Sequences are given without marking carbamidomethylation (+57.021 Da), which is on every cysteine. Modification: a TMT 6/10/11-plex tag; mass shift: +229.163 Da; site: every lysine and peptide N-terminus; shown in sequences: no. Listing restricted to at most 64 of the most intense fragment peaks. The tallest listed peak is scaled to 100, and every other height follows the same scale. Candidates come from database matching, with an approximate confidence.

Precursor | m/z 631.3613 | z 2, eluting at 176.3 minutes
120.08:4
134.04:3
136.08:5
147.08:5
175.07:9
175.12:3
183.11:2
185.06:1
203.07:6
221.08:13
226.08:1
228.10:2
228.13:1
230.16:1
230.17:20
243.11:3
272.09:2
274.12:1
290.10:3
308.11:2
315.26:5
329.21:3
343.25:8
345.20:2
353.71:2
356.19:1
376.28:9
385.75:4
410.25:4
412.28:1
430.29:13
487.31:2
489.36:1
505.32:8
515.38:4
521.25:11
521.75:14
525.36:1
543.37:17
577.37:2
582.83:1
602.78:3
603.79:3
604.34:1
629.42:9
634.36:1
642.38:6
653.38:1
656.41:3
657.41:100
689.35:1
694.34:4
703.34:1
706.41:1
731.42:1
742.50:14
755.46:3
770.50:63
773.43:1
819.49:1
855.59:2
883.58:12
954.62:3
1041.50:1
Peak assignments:
134.04  y1
221.08  y2
308.11  y3
343.25  b1
430.29  b2
543.37  b3
657.41  b4
770.50  b5
883.58  b6
954.62  b7
203.07  y2-18
290.10  y3-18
412.28  b2-18
525.36  b3-18
315.26  a1
515.38  a3
629.42  a4
742.50  a5
855.59  a6
147.08  internal SS-28
175.07  internal SS
228.13  internal LN
230.17  tag ion
Proposed sequence: LSLNLLASSD, near certain, 99%
Modified residues: only the fixed ones | Calculated mass: 1260.7128 Da | Error: -3.8 ppm | Backbone bonds with an ion: 9 of 9 | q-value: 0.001 | Measured neutral mass: 1260.708 Da

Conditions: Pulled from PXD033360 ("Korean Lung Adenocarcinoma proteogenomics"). Source species: Homo sapiens. The peptides result from digestion with trypsin. The measurements used Q Exactive as the mass spectrometer and HCD for fragmentation.